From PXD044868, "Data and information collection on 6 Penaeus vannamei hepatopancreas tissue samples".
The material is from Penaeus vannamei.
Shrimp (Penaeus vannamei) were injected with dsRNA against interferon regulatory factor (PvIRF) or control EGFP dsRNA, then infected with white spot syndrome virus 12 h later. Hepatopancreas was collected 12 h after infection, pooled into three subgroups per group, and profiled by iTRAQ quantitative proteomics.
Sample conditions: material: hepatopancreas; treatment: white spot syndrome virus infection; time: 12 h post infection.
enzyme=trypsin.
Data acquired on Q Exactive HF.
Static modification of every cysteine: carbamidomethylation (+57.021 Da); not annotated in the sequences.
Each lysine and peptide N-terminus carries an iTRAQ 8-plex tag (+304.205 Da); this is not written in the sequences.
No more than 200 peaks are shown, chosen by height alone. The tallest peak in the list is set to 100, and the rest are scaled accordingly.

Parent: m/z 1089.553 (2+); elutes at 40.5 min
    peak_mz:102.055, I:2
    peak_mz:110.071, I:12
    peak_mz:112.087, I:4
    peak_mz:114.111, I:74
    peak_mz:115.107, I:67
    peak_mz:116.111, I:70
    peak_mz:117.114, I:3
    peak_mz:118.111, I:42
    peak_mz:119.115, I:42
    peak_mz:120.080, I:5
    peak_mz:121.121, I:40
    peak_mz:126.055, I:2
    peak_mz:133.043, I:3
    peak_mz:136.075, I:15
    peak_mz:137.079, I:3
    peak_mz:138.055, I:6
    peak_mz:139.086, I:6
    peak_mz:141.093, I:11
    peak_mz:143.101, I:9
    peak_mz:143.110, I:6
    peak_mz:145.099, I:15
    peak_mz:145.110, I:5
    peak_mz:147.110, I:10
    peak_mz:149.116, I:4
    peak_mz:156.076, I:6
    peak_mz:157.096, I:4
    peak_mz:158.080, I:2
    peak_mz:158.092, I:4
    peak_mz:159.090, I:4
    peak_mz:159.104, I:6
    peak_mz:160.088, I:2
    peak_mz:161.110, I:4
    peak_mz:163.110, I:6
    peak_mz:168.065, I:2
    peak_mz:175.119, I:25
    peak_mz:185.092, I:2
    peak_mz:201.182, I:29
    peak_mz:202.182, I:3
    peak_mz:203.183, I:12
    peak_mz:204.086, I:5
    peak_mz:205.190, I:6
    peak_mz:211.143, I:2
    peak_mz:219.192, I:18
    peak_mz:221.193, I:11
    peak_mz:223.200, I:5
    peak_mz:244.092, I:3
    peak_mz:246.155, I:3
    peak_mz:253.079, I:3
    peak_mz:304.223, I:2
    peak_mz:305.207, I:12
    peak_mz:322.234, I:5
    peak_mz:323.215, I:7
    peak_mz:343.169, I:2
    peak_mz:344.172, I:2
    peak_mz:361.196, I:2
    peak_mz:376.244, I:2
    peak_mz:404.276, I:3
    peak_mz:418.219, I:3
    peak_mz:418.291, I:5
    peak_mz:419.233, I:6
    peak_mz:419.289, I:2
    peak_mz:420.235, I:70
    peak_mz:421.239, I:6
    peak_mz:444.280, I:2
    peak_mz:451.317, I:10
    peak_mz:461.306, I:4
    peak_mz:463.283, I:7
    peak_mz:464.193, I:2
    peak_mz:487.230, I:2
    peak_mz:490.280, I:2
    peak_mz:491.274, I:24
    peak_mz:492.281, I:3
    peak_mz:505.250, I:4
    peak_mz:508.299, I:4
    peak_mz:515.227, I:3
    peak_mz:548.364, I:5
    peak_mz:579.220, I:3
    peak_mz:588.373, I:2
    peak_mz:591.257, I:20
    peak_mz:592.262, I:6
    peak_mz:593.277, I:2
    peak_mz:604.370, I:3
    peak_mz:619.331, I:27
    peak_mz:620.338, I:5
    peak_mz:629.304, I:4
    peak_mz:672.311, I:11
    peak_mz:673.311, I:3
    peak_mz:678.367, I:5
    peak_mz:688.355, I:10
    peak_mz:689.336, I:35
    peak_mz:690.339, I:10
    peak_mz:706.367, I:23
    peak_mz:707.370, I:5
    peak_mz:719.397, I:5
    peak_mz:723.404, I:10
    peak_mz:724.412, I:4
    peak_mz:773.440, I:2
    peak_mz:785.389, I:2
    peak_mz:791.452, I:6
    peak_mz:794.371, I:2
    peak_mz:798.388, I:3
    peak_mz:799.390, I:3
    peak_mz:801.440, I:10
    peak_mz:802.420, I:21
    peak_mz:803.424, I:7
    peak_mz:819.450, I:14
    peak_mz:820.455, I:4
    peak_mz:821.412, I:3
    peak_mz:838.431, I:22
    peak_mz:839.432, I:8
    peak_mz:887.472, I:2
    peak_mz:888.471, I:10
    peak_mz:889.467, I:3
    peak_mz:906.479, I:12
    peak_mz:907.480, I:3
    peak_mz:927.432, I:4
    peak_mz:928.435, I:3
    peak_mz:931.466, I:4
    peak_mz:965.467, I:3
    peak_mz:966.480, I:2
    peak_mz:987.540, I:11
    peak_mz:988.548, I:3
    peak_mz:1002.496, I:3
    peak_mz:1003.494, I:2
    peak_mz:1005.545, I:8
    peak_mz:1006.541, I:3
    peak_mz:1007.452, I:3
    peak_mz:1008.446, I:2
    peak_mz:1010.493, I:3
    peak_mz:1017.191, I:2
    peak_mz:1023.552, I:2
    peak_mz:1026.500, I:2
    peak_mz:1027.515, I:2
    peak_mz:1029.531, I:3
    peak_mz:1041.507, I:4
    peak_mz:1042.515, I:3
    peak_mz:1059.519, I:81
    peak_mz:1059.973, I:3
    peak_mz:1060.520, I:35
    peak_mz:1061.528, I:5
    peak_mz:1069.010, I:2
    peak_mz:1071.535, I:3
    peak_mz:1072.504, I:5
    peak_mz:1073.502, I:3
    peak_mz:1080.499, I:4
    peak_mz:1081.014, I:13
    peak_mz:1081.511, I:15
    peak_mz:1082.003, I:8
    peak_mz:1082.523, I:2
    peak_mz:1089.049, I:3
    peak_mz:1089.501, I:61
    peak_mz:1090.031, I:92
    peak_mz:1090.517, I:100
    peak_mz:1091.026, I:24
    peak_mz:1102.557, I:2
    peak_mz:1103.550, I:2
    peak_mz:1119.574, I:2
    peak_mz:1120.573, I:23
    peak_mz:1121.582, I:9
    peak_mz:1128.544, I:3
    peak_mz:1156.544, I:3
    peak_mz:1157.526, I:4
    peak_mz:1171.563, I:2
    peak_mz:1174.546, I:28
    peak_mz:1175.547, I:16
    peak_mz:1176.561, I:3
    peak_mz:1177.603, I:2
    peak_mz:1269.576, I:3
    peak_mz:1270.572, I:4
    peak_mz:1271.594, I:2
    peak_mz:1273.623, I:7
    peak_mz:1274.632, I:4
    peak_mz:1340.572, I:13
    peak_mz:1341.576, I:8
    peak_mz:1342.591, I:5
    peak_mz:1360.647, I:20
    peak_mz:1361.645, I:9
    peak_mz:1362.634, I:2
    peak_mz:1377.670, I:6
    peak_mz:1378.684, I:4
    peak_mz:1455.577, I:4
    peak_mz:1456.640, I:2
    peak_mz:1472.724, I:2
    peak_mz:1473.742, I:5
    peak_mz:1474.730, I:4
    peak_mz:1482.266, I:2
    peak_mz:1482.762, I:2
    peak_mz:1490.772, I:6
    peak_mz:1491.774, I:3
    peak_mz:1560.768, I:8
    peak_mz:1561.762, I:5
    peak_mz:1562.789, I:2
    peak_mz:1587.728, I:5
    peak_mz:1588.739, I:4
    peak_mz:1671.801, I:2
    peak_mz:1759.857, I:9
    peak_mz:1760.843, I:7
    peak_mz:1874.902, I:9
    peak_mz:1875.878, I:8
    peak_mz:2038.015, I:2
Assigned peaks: {"175.12": "y1 +R", "361.20": "y2 +W", "418.22": "y3 +G", "505.25": "y4 +S", "689.34": "y6 +PS", "802.42": "y7 +I", "931.47": "y8 +E", "1002.50": "y9 +A", "1059.52": "y10 +G", "420.24": "b1 +D", "491.27": "b2 +A", "619.33": "b3 +Q", "706.37": "b4 +S", "819.45": "b5 +I", "906.48": "b6 +S", "1005.55": "b7 +V", "158.09": "y1-NH3", "672.31": "y6-NH3", "785.39": "y7-NH3", "1041.51": "y10-H2O", "1156.54": "y11-NH3", "688.36": "b4-H2O", "801.44": "b5-H2O", "888.47": "b6-H2O", "987.54": "b7-H2O", "1102.56": "b8-NH3", "463.28": "a2", "678.37": "a4", "791.45": "a5", "157.10": "PS-CO internal", "185.09": "PS internal", "211.14": "IP internal", "515.23": "PSSGW internal", "102.06": "E immonium", "112.09": "R-NH3 immonium", "159.09": "W immonium", "114.11": "reporter", "115.11": "reporter", "116.11": "reporter", "117.11": "reporter", "118.11": "reporter", "119.12": "reporter", "121.12": "reporter", "421.24": "b1 M+1", "492.28": "b2 M+1", "620.34": "b3 M+1", "673.31": "y6-NH3 M+1", "690.34": "y6 M+1", "707.37": "b4 M+1", "803.42": "y7 M+1", "820.46": "b5 M+1", "889.47": "b6-H2O M+1", "907.48": "b6 M+1", "988.55": "b7-H2O M+1", "1003.49": "y9 M+1", "1006.54": "b7 M+1", "1042.52": "y10-H2O M+1", "1060.52": "y10 M+1", "1061.53": "y10 M+2"}
Peptide: DAQSISVNGAEIPSSGWR (99%)
PTMs: only the fixed ones; Chemical formula: C86[13C]7H148N27[15N]O32; Calculated monoisotopic mass: 2177.1020 Da; Backbone bonds with an ion: 16 of 17; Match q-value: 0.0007; Order not shown by the fragments: P13-S14